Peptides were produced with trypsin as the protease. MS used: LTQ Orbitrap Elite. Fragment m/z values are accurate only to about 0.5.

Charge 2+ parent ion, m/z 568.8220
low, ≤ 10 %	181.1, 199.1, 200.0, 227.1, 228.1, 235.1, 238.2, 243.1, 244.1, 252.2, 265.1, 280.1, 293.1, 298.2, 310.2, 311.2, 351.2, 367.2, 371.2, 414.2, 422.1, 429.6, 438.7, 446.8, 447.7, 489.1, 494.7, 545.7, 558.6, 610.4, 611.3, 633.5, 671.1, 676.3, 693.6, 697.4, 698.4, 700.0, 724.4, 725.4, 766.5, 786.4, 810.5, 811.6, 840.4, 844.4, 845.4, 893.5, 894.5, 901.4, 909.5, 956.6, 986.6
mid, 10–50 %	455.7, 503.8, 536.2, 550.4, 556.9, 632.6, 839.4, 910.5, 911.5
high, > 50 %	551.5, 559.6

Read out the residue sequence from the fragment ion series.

The neutral mass of the precursor (m/z 568.8220, 2+) is 1135.629 Da.

The y series is read from the C-terminus and starts from water plus a proton (19.018):
y 181.1: +162.1 = a gap, not read here
y 310.2: +129.1 = E
y 611.3: +301.1 = a gap consistent with D + W
y 725.4: +114.1 = N
y 839.4: +114.0 = N
y 910.5: +71.1 = A
What is left from the last y ion to MH+: 226.1 = a gap consistent with E + P, or L/I + L/I

b ladder from the N-terminus, baseline proton = 1.007:
b2 227.1: +226.1 = a gap consistent with E + P, or L/I + L/I
b3 298.2: +71.1 = A

What the steps support is [226.1]ANN[301.1]E[162.1]; they leave the rest open.

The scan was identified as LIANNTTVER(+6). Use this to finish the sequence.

The gap of 226.1 is LI, calculated 226.168.
The gap of 301.1 is TTV, calculated 301.164.
The gap of 162.1 is R(+6), calculated 162.121.
Whole peptide: calculated 1135.629 Da, measured 1135.629.

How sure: 99%
Assignments:
  559.6 precursor-H2O++
  910.5 y8
  911.5 y8 M+1
  839.4 y7
  455.7 y8++
  227.1 b2
  199.1 a2
  611.3 y5
  610.4 b6-NH3
  725.4 y6
  893.5 y8-NH3
  310.2 y2
  894.5 y8-NH3 M+1
  810.5 b8-NH3
  181.1 y1
  298.2 b3
  293.1 y2-NH3
  280.1 b3-H2O
  840.4 y7 M+1